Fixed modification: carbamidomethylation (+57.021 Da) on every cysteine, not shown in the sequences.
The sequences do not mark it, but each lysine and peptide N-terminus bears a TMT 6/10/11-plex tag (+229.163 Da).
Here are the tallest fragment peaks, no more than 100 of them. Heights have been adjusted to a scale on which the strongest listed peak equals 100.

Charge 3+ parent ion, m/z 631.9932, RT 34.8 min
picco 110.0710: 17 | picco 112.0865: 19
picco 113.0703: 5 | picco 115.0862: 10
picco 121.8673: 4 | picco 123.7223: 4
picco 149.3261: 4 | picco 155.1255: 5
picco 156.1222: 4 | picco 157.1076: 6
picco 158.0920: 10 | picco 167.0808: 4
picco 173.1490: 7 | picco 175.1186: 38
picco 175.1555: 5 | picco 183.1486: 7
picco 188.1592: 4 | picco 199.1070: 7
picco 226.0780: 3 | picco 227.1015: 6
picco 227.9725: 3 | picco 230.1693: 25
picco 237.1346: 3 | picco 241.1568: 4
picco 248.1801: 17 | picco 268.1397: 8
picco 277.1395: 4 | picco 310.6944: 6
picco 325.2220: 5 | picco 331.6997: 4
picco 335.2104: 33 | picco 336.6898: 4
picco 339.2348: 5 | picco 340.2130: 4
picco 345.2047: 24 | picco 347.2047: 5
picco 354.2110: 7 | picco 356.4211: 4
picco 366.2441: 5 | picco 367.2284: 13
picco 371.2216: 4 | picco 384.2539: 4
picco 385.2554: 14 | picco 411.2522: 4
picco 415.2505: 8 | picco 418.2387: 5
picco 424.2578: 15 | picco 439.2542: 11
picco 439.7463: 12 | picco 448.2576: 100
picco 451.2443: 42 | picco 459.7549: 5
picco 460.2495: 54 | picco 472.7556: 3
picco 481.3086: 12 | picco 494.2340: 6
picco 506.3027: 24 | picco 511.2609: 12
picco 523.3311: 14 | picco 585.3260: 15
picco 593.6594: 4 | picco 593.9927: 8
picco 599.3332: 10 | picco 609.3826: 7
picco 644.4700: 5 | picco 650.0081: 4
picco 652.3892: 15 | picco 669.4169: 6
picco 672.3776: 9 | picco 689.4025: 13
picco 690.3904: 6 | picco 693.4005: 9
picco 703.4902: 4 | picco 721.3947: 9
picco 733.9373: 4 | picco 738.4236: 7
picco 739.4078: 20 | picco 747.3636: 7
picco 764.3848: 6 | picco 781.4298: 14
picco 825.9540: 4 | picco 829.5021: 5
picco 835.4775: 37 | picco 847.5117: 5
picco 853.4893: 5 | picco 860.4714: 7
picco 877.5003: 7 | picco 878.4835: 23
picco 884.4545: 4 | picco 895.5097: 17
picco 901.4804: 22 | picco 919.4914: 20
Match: HRPS[Phospho]PDPEQRPLR [confident]
Molecular formula: C75[13C]4H130N26[15N]O25P
Theoretical neutral mass: 1892.9573 Da
Cleavages seen: 7 of 12
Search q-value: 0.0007
Protein: Transcription factor ETV6 (ETV6, P41212)
Location: 190-202
Species: Homo sapiens
Order taken from the database: S4-D6, P7-E8, Q9-R10, P11-L12
Marked peaks:
- 175.1186: y1 +R
- 385.2554: y3 +PL
- 669.4169: y5 +QR
- 335.2104: y5++
- 895.5097: y7 +PE
- 448.2576: y7++
- 367.2284: b1 +H
- 523.3311: b2 +R
- 310.6944: b3++ +P
- 157.1076: y1-H2O
- 158.0920: y1-NH3
- 652.3892: y5-NH3
- 781.4298: y6-NH3
- 877.5003: y7-H2O
- 878.4835: y7-NH3
- 439.2542: y7-H2O++
- 439.7463: y7-NH3++
- 506.3027: b2-NH3
- 689.4025: b4-H3PO4
- 345.2047: b4-H3PO4++
- 901.4804: b6-H3PO4
- 451.2443: b6-H3PO4++
- 339.2348: a1
- 599.3332: prec-H3PO4+++
- 199.1070: internal PE-CO
- 227.1015: internal PE
- 511.2609: internal PEQR
- 721.3947: internal PEQRPL
- 110.0710: imm. H
- 112.0865: imm. R-NH3
- 230.1693: intact tag

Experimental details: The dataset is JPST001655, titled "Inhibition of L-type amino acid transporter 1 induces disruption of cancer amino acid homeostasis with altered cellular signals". Species: Homo sapiens. The sample: material: biliary tract cancer cells; strain: KKU-100; time: 15 min; extract: Fe(III)-IMAC phosphopeptide enrichment. The proteins were cleaved with trypsin. Mass spectrometer used: Q Exactive.